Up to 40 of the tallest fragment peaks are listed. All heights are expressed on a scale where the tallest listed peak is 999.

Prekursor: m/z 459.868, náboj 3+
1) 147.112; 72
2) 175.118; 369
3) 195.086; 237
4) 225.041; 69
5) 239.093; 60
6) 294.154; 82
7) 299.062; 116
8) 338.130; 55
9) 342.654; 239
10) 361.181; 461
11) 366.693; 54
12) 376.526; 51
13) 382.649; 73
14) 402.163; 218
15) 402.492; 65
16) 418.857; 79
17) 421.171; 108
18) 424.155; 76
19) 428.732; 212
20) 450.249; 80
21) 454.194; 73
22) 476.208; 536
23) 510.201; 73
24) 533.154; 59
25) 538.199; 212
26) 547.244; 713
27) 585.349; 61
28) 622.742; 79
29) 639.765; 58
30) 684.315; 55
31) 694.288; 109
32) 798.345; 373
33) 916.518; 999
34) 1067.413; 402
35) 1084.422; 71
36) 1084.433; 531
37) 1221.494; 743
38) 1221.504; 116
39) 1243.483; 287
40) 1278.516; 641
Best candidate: VGHGNDNHADADR (secure)
Modifications: none
Elemental formula: C53H80N22O22
Theoretical neutral mass: 1376.5818 Da
Explained intensity: 56%
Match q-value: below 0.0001
Protein match: Phosphatidylinositol-3-phosphate phosphatase MTMR1 (MTMR1, Q13613)
Residues: 485-497
Organism: Homo sapiens
Neutral mass: 1376.582 Da
Order not shown by the fragments: G4-D6, A11-D12
Matched peaks:
1) 147.112; 72 = ?
2) 175.118; 369 = y1+
3) 195.086; 237 = int GH
4) 225.041; 69 = ?
5) 239.093; 60 = ?
6) 294.154; 82 = b3+
7) 299.062; 116 = ?
8) 338.130; 55 = ?
9) 342.654; 239 = y6++
10) 361.181; 461 = y3+
11) 366.693; 54 = ?
12) 376.526; 51 = ?
13) 382.649; 73 = ?
14) 402.163; 218 = ?
15) 402.492; 65 = ?
16) 418.857; 79 = ?
17) 421.171; 108 = ?
18) 424.155; 76 = int HGND
19) 428.732; 212 = ?
20) 450.249; 80 = ?
21) 454.194; 73 = parent-NH3+++
22) 476.208; 536 = y4+
23) 510.201; 73 = ?
24) 533.154; 59 = ?
25) 538.199; 212 = ?
26) 547.244; 713 = y5+
27) 585.349; 61 = ?
28) 622.742; 79 = ?
29) 639.765; 58 = y12++
30) 684.315; 55 = ?
31) 694.288; 109 = b7+
32) 798.345; 373 = y7+
33) 916.518; 999 = ?
34) 1067.413; 402 = y10-NH3+
35) 1084.422; 71 = ?
36) 1084.433; 531 = y10+
37) 1221.494; 743 = ?
38) 1221.504; 116 = y11+
39) 1243.483; 287 = ?
40) 1278.516; 641 = y12+

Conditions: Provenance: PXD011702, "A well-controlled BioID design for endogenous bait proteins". Material from Homo sapiens was analysed. HCT116 cells, doxorubicin 1 µM and biotin 50 µM for 24 h, RIPA lysis, streptavidin bead enrichment of biotinylated proteins, on-bead trypsin digestion, label-free LC-MS/MS on Q Exactive (HCD). Experimental condition: strain: HCT116; material: cells; treatment: doxorubicin and biotin; dose: doxorubicin 1 µM; biotin 50 µM; time: 24 h; medium: McCoy's 5A with dialyzed FBS; extract: streptavidin enrichment of biotinylated proteins. For digestion, trypsin was used. Mass spectrometer: Q Exactive. Fragment peaks have been charge-reduced to 1+ wherever their charge could be determined.